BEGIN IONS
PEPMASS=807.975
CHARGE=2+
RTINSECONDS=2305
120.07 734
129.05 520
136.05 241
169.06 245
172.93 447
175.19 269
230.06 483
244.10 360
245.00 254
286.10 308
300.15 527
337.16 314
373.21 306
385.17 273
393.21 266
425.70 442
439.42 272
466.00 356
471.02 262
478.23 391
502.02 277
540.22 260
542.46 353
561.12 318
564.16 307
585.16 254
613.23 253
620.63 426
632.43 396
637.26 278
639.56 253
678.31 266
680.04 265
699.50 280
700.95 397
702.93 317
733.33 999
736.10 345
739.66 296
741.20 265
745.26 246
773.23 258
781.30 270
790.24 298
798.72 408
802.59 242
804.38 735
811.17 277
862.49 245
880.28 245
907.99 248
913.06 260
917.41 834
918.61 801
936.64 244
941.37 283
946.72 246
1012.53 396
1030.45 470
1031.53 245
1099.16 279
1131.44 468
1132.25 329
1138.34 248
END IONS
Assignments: 175.19 (y1), 300.15 (b3), 385.17 (a4), 585.16 (b6), 733.33 (y7), 798.72 (p-H2O 2+), 804.38 (y8), 917.41 (y9), 1030.45 (y10), 1031.53 (y10 13C), 1131.44 (y11), 1132.25 (y11 13C)
Proposed sequence: LDALATLLASTALSVR
Confidence in the match: fairly confident
Elemental formula: C71H127N19O23 | Calculated mass: 1613.9352 Da | Precursor neutral mass: 1613.935 Da

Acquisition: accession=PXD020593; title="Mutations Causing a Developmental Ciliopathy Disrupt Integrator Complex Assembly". Species listed for the study: Drosophila melanogaster and Homo sapiens. Conditions of this sample: strain: S2. The enzyme used for digestion was trypsin. Instrument | Orbitrap Fusion. The fragment scans are low resolution (about ±0.5 m/z).